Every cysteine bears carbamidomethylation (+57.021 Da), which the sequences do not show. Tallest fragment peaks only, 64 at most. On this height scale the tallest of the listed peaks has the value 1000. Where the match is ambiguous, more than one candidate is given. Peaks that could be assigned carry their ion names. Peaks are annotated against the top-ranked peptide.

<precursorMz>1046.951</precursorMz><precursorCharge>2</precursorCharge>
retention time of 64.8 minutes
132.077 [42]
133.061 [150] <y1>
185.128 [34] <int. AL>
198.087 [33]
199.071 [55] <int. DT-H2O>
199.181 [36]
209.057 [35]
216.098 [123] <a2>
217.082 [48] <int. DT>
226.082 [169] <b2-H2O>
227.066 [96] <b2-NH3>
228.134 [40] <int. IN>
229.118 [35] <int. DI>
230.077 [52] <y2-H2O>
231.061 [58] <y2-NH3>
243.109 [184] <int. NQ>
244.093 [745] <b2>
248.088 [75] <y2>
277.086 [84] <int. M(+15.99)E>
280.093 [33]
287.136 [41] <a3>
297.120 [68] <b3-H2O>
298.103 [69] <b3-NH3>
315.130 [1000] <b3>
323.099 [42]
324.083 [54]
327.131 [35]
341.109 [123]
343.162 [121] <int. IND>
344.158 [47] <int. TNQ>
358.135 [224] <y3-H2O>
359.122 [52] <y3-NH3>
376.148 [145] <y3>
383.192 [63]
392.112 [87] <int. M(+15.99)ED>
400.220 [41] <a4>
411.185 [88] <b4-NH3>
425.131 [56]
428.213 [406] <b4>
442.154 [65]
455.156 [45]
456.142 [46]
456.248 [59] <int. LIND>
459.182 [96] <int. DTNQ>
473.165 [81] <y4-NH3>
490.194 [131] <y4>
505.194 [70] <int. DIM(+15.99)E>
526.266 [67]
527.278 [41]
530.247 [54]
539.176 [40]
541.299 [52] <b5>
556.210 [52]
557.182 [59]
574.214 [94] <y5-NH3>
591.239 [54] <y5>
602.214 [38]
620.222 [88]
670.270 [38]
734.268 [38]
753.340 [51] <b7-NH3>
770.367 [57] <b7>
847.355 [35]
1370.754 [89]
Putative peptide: NEALINDIM(+15.99)EDLDTNQDN
P(correct): 0.99
Modified residues: oxidation on M9 | Backbone bonds with an ion: 10 of 17 | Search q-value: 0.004 | From protein: Protein S100-A9 (S100a9, P31725) | Position in protein: 56-73 | Organism: Mus musculus | Measured neutral mass: 2091.887 Da | Termini: one end was not made by the enzyme

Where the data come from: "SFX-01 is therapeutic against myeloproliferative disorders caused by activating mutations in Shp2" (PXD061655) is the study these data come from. Source species: Mus musculus. CD11b+ bone marrow cells lysed in 8 M urea with phosphatase inhibitors; 110 µg protein trypsin-digested; desalting and TiO2 phosphopeptide enrichment on AssayMAP Bravo; nanoLC (60 min gradient) on Q Exactive Plus, data-dependent top15. Experimental condition: material: CD11b+ myeloid bone marrow cells; genotype: Ptpn11 D61G heterozygous; time: 2 h; medium: serum-free medium; extract: TiO2-enriched phosphopeptides. Proteins were subjected to digestion with trypsin.